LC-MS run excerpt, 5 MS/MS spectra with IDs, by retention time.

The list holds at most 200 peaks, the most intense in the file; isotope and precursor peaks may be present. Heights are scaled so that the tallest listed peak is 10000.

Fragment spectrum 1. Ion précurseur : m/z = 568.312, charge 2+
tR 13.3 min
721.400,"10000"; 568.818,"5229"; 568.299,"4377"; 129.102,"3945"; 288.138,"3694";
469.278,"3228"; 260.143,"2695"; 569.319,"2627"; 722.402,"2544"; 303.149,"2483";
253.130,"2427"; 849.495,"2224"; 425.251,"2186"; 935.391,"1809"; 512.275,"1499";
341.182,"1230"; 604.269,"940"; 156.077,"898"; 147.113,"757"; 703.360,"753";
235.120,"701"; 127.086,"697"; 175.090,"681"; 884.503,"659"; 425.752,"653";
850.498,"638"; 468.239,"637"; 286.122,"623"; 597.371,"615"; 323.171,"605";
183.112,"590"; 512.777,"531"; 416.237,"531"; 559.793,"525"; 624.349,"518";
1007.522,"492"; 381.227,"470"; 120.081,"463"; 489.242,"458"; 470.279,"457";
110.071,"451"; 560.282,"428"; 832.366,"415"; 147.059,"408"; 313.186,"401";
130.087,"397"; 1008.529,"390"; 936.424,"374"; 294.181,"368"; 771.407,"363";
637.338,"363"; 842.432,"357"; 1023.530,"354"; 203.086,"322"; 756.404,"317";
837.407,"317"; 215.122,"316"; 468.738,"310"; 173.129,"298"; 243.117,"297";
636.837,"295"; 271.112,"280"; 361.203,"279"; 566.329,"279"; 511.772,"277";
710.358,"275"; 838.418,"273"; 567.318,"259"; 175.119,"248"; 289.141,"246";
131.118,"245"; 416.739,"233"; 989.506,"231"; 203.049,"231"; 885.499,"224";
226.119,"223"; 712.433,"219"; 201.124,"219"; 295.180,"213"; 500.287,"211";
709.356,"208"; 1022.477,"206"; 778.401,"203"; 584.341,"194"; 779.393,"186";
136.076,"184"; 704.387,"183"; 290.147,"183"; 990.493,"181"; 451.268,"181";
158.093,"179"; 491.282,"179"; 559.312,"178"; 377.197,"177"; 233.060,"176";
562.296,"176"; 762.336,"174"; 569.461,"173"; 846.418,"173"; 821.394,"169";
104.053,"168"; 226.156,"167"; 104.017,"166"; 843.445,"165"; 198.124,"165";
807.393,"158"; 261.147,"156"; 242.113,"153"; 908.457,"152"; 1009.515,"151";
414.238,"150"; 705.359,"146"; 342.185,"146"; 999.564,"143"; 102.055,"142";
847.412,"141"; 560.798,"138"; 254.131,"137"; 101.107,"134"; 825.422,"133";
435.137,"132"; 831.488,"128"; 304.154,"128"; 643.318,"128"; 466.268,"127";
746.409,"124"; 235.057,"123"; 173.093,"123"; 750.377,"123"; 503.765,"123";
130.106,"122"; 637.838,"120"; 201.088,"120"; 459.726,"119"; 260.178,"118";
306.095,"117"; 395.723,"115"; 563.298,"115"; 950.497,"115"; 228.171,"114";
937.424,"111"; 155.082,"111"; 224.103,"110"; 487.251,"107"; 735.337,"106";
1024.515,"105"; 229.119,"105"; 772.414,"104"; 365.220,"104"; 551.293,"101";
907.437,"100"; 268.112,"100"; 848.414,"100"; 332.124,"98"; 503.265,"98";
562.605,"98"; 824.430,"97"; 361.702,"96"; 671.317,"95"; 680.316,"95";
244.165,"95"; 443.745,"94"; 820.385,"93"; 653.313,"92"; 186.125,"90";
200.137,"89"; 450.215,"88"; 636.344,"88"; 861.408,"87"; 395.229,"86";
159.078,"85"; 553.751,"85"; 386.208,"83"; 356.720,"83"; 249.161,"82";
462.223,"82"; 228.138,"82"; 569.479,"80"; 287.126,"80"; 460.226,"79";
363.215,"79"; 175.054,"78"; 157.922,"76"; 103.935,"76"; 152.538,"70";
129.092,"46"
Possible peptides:
- KGLDQQTAFK: good
Ion assignments: 147.113 = y1 | 294.181 = y2 | 365.220 = y3 | 466.268 = y4 | 837.407 = y7 | 950.497 = y8 | 1007.522 = y9 | 186.125 = b2 | 414.238 = b4 | 771.407 = b7 | 386.208 = b7^2 | 842.432 = b8 | 989.506 = b9 | 129.102 = y1-H2O | 130.087 = y1-NH3 | 704.387 = y6-H2O | 705.359 = y6-NH3 | 820.385 = y7-NH3 | 990.493 = y9-NH3 | 653.313 = b6-NH3 | 377.197 = b7-H2O^2 | 824.430 = b8-H2O | 825.422 = b8-NH3 | 101.107 = a1 | 559.312 = precursor-H2O^2 | 559.793 = precursor-NH3^2 | 120.081 = Imm-F | 130.106 = y1-H2O 13C | 772.414 = b7 13C | 838.418 = y7 13C | 1008.529 = y9 13C

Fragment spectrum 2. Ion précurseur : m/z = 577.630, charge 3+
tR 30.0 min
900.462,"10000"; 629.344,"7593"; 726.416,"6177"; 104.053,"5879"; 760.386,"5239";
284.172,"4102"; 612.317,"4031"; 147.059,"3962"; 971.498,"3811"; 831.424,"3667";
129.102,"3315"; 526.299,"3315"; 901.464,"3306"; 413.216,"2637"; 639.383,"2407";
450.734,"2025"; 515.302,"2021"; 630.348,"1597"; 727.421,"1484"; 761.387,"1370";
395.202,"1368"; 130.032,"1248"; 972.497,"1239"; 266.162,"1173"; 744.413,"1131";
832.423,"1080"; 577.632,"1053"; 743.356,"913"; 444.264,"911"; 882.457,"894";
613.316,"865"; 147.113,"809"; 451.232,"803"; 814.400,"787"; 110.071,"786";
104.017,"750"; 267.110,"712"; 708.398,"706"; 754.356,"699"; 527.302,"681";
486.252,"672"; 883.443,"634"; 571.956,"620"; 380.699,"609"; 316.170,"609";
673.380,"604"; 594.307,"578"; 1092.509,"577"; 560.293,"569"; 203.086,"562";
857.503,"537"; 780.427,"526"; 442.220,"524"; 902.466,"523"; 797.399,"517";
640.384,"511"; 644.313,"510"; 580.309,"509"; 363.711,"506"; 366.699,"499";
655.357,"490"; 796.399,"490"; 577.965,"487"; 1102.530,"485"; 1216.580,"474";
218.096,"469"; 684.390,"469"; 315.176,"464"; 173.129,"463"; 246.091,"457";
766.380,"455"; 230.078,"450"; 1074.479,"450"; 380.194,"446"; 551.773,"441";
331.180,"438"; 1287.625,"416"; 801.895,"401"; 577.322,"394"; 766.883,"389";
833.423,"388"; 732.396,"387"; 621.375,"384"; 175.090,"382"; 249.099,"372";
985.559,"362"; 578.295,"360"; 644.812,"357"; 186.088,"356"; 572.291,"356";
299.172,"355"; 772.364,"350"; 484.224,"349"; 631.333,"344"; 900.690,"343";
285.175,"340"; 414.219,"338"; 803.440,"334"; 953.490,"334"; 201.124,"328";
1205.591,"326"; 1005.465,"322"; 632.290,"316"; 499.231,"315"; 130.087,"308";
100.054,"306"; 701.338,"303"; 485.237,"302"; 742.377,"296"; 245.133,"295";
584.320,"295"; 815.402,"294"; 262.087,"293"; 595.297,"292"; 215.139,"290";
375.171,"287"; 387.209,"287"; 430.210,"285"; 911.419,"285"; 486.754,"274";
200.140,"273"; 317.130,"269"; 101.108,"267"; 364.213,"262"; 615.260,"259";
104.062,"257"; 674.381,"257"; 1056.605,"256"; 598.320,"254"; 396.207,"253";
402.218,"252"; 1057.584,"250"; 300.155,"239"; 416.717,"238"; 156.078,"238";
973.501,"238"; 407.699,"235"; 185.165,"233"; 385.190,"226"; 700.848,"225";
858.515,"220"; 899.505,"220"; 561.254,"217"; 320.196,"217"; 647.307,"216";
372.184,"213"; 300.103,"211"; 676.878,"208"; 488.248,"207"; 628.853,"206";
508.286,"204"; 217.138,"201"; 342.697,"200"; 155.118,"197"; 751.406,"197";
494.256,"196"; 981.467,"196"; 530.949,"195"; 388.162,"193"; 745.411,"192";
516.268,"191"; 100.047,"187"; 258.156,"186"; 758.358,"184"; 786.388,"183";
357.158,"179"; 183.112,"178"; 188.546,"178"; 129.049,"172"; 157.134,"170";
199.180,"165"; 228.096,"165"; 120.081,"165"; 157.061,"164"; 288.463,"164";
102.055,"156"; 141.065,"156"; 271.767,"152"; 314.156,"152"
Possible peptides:
- KAMLANMAC[+71.0371]SLIEHK: good
Ion assignments: 147.113 = y1 | 284.172 = y2 | 413.216 = y3 | 526.299 = y4 | 639.383 = y5 | 320.196 = y5^2 | 726.416 = y6 | 363.711 = y6^2 | 900.462 = y7 | 450.734 = y7^2 | 971.498 = y8 | 486.252 = y8^2 | 1102.530 = y9 | 551.773 = y9^2 | 1216.580 = y10 | 1287.625 = y11 | 644.313 = y11^2 | 766.380 = y13^2 | 801.895 = y14^2 | 200.140 = b2 | 331.180 = b3 | 444.264 = b4 | 515.302 = b5 | 258.156 = b5^2 | 629.344 = b6 | 315.176 = b6^2 | 760.386 = b7 | 380.699 = b7^2 | 831.424 = b8 | 1005.465 = b9 | 1092.509 = b10 | 1205.591 = b11 | 129.102 = y1-H2O | 130.087 = y1-NH3 | 266.162 = y2-H2O | 395.202 = y3-H2O | 508.286 = y4-H2O | 621.375 = y5-H2O | 708.398 = y6-H2O | 882.457 = y7-H2O | 883.443 = y7-NH3 | 442.220 = y7-NH3^2 | 953.490 = y8-H2O | 183.112 = b2-NH3 | 314.156 = b3-NH3 | 612.317 = b6-NH3 | 742.377 = b7-H2O | 743.356 = b7-NH3 | 372.184 = b7-NH3^2 | 814.400 = b8-NH3 | 407.699 = b8-NH3^2 | 101.108 = a1 | 571.956 = precursor-NH3^3 | 577.632 = precursor^3 | 173.129 = internal SL-CO | 175.090 = internal AM-CO | 186.088 = internal AN | 201.124 = internal SL | 203.086 = internal AM | 217.138 = internal ML-CO | 218.096 = internal NM-CO | 245.133 = internal ML | 246.091 = internal NM | 249.099 = internal EH-H2O | 262.087 = internal C[+71.0371]S | 267.110 = internal EH | 299.172 = internal LAN | 316.170 = internal AML | 317.130 = internal ANM | 357.158 = internal C[+71.0371]SL-H2O | 375.171 = internal C[+71.0371]SL | 380.194 = internal IEH | 387.209 = internal AMLA | 388.162 = internal ANMA | 430.210 = internal MLAN | 102.055 = Imm-E | 104.053 = Imm-M | 110.071 = Imm-H | 285.175 = y2 13C | 364.213 = y6^2 13C | 396.207 = y3-H2O 13C | 414.219 = y3 13C | 451.232 = y7^2 13C | 486.754 = y8^2 13C | 527.302 = y4 13C | 572.291 = precursor-NH3^3 13C | 577.965 = precursor^3 13C | 578.295 = precursor^3 13C2 | 613.316 = b6-NH3 13C | 630.348 = b6 13C | 640.384 = y5 13C | 644.812 = y11^2 13C | 727.421 = y6 13C | 761.387 = b7 13C | 766.883 = y13^2 13C | 815.402 = b8-NH3 13C | 832.423 = b8 13C | 833.423 = b8 13C2 | 901.464 = y7 13C | 902.466 = y7 13C2 | 972.497 = y8 13C | 973.501 = y8 13C2

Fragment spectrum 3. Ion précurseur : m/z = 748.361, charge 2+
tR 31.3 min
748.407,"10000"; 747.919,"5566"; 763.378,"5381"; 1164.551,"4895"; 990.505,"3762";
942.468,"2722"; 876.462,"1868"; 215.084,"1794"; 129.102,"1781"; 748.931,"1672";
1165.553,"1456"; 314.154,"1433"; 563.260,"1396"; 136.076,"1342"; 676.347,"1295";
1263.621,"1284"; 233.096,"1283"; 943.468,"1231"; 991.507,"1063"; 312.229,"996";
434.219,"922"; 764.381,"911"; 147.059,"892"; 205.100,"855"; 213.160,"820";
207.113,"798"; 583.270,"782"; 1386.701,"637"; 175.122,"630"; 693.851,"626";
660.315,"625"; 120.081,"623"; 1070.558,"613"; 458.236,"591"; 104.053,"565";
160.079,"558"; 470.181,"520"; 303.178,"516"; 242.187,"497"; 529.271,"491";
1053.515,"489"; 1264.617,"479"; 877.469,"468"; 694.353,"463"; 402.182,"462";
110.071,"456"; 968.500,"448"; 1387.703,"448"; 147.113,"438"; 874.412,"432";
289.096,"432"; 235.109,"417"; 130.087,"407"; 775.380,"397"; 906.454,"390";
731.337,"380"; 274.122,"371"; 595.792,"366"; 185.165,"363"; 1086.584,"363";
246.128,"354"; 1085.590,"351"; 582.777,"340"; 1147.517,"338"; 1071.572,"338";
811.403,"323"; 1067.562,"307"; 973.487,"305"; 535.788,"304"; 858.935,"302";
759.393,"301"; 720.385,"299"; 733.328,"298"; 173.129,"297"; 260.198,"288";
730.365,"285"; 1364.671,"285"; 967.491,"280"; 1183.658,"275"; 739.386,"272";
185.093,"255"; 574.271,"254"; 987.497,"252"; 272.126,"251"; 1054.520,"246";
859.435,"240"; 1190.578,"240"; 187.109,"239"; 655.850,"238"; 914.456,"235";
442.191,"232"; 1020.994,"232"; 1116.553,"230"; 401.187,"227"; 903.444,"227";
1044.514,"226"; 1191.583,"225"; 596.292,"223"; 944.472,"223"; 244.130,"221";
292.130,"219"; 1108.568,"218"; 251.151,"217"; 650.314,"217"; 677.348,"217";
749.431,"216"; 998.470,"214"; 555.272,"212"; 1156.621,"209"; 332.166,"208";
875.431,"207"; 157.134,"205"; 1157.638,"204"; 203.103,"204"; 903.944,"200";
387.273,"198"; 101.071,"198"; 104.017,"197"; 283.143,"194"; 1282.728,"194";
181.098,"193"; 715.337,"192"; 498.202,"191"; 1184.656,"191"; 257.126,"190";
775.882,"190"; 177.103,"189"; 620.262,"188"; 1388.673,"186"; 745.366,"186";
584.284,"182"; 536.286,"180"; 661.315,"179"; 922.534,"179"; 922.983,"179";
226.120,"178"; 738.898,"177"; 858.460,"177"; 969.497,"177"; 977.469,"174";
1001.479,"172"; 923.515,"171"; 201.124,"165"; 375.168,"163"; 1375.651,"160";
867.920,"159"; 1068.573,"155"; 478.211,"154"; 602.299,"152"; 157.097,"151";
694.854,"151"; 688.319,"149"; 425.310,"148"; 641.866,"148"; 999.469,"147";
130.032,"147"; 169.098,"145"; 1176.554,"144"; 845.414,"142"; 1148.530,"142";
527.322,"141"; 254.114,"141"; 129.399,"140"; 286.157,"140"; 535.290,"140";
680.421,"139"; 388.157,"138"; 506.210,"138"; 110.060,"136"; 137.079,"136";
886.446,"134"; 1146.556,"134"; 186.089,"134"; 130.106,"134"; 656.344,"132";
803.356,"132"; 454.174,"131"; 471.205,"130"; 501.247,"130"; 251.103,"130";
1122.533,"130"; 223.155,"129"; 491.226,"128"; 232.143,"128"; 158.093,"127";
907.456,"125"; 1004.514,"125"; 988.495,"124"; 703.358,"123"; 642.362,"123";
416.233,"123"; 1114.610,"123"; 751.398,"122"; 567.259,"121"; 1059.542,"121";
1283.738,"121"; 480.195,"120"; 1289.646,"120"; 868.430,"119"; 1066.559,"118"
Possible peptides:
- MTVC[+71.0371]NLSIEMGAR: good
Ion assignments: 175.122 = y1 | 303.178 = y3 | 434.219 = y4 | 563.260 = y5 | 676.347 = y6 | 763.378 = y7 | 876.462 = y8 | 990.505 = y9 | 1164.551 = y10 | 582.777 = y10^2 | 1263.621 = y11 | 1364.671 = y12 | 233.096 = b2 | 332.166 = b3 | 506.210 = b4 | 620.262 = b5 | 158.093 = y1-NH3 | 745.366 = y7-H2O | 858.460 = y8-H2O | 973.487 = y9-NH3 | 1147.517 = y10-NH3 | 574.271 = y10-NH3^2 | 215.084 = b2-H2O | 314.154 = b3-H2O | 715.337 = b6-H2O | 205.100 = a2 | 173.129 = internal TV-CO | 201.124 = internal TV | 246.128 = internal VC[+71.0371]-CO | 274.122 = internal VC[+71.0371] | 289.096 = internal C[+71.0371]N | 375.168 = internal TVC[+71.0371] | 402.182 = internal C[+71.0371]NL | 501.247 = internal VC[+71.0371]NL | 104.053 = Imm-M | 677.348 = y6 13C | 764.381 = y7 13C | 877.469 = y8 13C | 991.507 = y9 13C | 1165.553 = y10 13C | 1264.617 = y11 13C

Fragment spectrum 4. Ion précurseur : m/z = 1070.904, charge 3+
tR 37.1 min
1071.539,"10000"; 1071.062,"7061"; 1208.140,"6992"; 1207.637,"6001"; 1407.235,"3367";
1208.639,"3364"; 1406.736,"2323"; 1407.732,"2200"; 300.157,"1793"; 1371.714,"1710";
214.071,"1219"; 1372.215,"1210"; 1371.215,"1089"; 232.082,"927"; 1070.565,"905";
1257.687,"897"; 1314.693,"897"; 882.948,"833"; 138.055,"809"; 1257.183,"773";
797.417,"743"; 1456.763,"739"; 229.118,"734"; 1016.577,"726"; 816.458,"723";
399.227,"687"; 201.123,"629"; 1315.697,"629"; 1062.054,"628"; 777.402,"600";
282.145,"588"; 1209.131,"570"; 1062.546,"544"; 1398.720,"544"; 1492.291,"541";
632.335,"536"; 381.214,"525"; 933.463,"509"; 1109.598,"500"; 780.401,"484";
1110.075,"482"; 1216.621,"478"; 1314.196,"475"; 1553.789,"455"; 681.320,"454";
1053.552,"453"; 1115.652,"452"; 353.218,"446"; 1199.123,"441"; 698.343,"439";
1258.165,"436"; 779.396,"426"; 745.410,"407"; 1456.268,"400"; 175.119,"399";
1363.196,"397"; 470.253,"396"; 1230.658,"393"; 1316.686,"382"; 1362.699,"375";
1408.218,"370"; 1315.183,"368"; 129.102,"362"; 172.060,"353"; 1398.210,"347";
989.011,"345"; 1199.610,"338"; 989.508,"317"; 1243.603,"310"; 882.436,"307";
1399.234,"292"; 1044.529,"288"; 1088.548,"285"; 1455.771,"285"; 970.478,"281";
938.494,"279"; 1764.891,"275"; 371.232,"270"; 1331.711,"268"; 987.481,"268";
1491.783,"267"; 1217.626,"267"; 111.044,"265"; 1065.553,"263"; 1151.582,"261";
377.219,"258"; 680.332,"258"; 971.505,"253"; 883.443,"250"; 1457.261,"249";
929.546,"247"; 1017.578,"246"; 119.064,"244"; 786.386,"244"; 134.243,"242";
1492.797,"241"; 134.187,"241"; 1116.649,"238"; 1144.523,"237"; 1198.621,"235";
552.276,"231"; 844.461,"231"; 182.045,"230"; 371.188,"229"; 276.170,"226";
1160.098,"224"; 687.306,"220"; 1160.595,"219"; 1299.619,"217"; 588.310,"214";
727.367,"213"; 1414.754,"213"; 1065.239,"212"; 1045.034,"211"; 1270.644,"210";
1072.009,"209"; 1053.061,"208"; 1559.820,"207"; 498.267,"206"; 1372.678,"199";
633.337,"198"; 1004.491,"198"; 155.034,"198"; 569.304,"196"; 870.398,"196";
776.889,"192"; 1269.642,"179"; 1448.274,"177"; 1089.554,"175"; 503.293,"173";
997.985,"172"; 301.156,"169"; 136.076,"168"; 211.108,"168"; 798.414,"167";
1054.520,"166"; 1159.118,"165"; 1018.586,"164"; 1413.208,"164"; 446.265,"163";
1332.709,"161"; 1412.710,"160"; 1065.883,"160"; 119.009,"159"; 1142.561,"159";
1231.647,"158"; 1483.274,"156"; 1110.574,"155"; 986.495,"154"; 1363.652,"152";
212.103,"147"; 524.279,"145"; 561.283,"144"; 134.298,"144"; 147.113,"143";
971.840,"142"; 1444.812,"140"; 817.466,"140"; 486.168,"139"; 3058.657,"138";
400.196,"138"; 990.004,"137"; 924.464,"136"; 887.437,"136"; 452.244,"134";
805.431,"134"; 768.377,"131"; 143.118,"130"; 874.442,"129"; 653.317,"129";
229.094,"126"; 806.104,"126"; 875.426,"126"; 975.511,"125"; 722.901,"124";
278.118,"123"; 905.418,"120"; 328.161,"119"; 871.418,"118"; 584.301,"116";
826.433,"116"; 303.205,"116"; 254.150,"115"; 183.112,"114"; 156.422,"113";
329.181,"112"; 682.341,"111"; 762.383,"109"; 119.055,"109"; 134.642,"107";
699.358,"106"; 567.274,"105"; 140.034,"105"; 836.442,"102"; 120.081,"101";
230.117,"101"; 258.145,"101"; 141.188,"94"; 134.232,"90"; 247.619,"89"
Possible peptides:
- EVAVANNVPVIQSSDKDLTDVSIAIEEAKR: firm
Ion assignments: 175.119 = y1 | 503.293 = y4 | 632.335 = y5 | 745.410 = y6 | 816.458 = y7 | 929.546 = y8 | 1016.577 = y9 | 1115.652 = y10 | 1230.658 = y11 | 1331.711 = y12 | 1444.812 = y13 | 722.901 = y13^2 | 1559.820 = y14 | 844.461 = y15^2 | 989.011 = y18^2 | 1109.598 = y20^2 | 1159.118 = y21^2 | 1207.637 = y22^2 | 1257.183 = y23^2 | 1314.196 = y24^2 | 1371.215 = y25^2 | 1406.736 = y26^2 | 1491.783 = y28^2 | 229.118 = b2 | 300.157 = b3 | 399.227 = b4 | 470.253 = b5 | 584.301 = b6 | 698.343 = b7 | 797.417 = b8 | 826.433 = b16^2 | 1314.693 = y12-NH3 | 1044.529 = y19-NH3^2 | 1198.621 = y22-H2O^2 | 1199.123 = y22-NH3^2 | 1362.699 = y25-NH3^2 | 1398.210 = y26-NH3^2 | 1483.274 = y28-NH3^2 | 211.108 = b2-H2O | 282.145 = b3-H2O | 381.214 = b4-H2O | 452.244 = b5-H2O | 567.274 = b6-NH3 | 680.332 = b7-H2O | 681.320 = b7-NH3 | 779.396 = b8-H2O | 780.401 = b8-NH3 | 975.511 = b10-H2O | 875.426 = b17-NH3^2 | 201.123 = a2 | 1065.239 = precursor-NH3^3 | 229.094 = internal NN | 328.161 = internal NNV | 329.181 = internal IQS | 633.337 = y5 13C | 798.414 = b8 13C | 817.466 = y7 13C | 989.508 = y18^2 13C | 990.004 = y18^2 13C2 | 1017.578 = y9 13C | 1018.586 = y9 13C2 | 1045.034 = y19-NH3^2 13C | 1116.649 = y10 13C | 1208.140 = y22^2 13C | 1208.639 = y22^2 13C2 | 1209.131 = y22^2 13C3 | 1257.687 = y23^2 13C | 1315.697 = y12-NH3 13C | 1332.709 = y12 13C | 1363.196 = y25-NH3^2 13C | 1371.714 = y25^2 13C | 1372.215 = y25^2 13C2 | 1398.720 = y26-NH3^2 13C | 1399.234 = y26-NH3^2 13C2 | 1407.235 = y26^2 13C | 1407.732 = y26^2 13C2 | 1492.291 = y28^2 13C | 1492.797 = y28^2 13C2

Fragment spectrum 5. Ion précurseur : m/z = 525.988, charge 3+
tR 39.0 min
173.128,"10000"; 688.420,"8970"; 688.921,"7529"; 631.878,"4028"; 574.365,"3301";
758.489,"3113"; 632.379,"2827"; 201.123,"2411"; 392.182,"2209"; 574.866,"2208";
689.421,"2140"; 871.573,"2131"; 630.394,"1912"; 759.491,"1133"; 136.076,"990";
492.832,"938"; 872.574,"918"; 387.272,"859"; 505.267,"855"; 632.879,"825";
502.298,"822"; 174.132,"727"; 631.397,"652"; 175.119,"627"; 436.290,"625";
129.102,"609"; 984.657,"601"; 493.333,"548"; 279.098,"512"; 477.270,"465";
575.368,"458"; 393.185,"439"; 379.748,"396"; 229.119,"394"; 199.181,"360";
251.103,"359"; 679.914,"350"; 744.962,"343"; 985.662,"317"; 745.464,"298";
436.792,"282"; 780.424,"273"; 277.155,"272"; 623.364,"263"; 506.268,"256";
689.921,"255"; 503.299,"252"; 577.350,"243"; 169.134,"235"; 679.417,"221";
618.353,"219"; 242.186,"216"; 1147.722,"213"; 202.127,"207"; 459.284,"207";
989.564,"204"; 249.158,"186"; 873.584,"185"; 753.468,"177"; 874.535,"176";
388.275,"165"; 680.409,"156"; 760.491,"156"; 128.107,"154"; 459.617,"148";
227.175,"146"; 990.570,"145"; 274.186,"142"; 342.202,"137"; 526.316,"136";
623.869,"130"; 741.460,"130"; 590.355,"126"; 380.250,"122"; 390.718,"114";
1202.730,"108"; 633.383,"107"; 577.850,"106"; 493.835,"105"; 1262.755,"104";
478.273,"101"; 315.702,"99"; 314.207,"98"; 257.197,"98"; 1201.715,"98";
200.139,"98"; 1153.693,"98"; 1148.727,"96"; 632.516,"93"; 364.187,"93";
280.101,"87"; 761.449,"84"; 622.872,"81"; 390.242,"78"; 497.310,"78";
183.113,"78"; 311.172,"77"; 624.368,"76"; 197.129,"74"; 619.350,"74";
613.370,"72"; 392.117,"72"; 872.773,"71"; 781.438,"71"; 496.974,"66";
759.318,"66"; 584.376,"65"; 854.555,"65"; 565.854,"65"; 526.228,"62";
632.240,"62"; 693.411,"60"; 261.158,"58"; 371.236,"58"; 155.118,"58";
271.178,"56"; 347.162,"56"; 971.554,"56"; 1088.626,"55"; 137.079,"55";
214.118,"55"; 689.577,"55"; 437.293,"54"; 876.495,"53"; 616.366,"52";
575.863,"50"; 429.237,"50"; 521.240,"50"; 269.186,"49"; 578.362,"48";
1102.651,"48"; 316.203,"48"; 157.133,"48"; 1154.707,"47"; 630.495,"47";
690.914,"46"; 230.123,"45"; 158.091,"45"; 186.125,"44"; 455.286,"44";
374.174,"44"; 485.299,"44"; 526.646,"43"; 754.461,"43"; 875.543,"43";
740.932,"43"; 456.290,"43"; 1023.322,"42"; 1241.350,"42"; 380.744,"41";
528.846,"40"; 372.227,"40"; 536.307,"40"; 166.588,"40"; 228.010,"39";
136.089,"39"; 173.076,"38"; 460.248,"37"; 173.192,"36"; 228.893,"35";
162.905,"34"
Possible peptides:
- SLLDYLIKKDIVR: firm
Ion assignments: 175.119 = y1 | 274.186 = y2 | 387.272 = y3 | 502.298 = y4 | 630.394 = y5 | 315.702 = y5^2 | 758.489 = y6 | 379.748 = y6^2 | 871.573 = y7 | 436.290 = y7^2 | 984.657 = y8 | 492.832 = y8^2 | 1147.722 = y9 | 574.365 = y9^2 | 1262.755 = y10 | 631.878 = y10^2 | 688.420 = y11^2 | 459.284 = y11^3 | 744.962 = y12^2 | 496.974 = y12^3 | 201.123 = b2 | 314.207 = b3 | 429.237 = b4 | 158.091 = y1-NH3 | 613.370 = y5-NH3 | 741.460 = y6-NH3 | 371.236 = y6-NH3^2 | 565.854 = y9-NH3^2 | 622.872 = y10-H2O^2 | 623.364 = y10-NH3^2 | 679.417 = y11-H2O^2 | 183.113 = b2-H2O | 173.128 = a2 | 199.181 = internal LL-CO | 227.175 = internal LL | 229.119 = internal LD | 242.186 = internal IK | 249.158 = internal YL-CO | 251.103 = internal DY-CO | 257.197 = internal KK | 277.155 = internal YL | 279.098 = internal DY | 342.202 = internal LLD | 372.227 = internal KKD | 390.242 = internal YLI | 392.182 = internal LDY | 505.267 = internal LLDY | 136.076 = Imm-Y | 137.079 = Imm-Y 13C | 174.132 = a2 13C | 202.127 = b2 13C | 230.123 = internal LD 13C | 280.101 = internal DY 13C | 316.203 = y5^2 13C | 380.250 = y6^2 13C | 388.275 = y3 13C | 393.185 = internal LDY 13C | 436.792 = y7^2 13C | 437.293 = y7^2 13C2 | 459.617 = y11^3 13C | 493.333 = y8^2 13C | 493.835 = y8^2 13C2 | 497.310 = y12^3 13C | 503.299 = y4 13C | 506.268 = internal LLDY 13C | 574.866 = y9^2 13C | 575.368 = y9^2 13C2 | 623.869 = y10-NH3^2 13C | 624.368 = y10-NH3^2 13C2 | 631.397 = y5 13C | 632.379 = y10^2 13C | 632.879 = y10^2 13C2 | 633.383 = y10^2 13C3 | 679.914 = y11-H2O^2 13C | 680.409 = y11-H2O^2 13C2 | 688.921 = y11^2 13C | 689.421 = y11^2 13C2 | 689.921 = y11^2 13C3 | 745.464 = y12^2 13C | 759.491 = y6 13C | 760.491 = y6 13C2 | 872.574 = y7 13C | 873.584 = y7 13C2 | 985.662 = y8 13C | 1148.727 = y9 13C

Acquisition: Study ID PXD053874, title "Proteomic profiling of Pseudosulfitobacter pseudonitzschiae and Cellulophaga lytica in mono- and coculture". Species in the dataset: Cellulophaga lytica and Pseudosulfitobacter pseudonitzschiae. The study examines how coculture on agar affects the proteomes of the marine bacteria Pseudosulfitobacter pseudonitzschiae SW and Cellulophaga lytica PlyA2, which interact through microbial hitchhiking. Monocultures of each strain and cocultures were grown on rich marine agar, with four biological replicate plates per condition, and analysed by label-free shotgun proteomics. Recorded for this sample: material: cells from agar colonies; medium: RMAR agar (1.2% agar). For digestion, trypsin was used. Fragment spectra were generated by HCD and measured on Orbitrap Exploris 480.